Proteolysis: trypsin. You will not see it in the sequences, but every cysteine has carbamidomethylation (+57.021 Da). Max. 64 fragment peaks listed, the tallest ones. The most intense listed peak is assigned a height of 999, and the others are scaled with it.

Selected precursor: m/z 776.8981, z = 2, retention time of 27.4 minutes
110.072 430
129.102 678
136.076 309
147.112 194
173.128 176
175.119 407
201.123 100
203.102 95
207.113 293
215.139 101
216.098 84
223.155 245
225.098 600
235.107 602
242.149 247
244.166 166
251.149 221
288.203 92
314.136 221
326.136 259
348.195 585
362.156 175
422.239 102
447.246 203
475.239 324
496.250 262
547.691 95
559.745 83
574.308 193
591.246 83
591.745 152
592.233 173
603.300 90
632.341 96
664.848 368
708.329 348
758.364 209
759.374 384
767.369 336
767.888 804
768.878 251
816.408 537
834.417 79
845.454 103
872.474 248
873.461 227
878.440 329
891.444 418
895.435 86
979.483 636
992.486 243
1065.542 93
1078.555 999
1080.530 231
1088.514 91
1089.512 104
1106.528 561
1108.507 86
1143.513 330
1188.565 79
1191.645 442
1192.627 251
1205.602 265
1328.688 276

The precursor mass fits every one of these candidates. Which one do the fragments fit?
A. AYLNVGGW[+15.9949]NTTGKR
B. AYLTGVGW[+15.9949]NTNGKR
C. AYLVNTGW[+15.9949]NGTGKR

Answer: C
Matching the b and y ions to the spectrum gives 7 for A, 6 for B and 10 for C.

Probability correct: 90%
Fragment ions:
136.076 → imm. Y
175.119 → y1
207.113 → a2
216.098 → int(GTG)
235.107 → b2
348.195 → b3
603.300 → y11 2+
632.341 → y6
767.888 → prec-H2O 2+
816.408 → y7-H2O
834.417 → y7
891.444 → y8
992.486 → y9
1088.514 → y10-H2O
1089.512 → y10-NH3
1106.528 → y10
1188.565 → y11-NH3
1205.602 → y11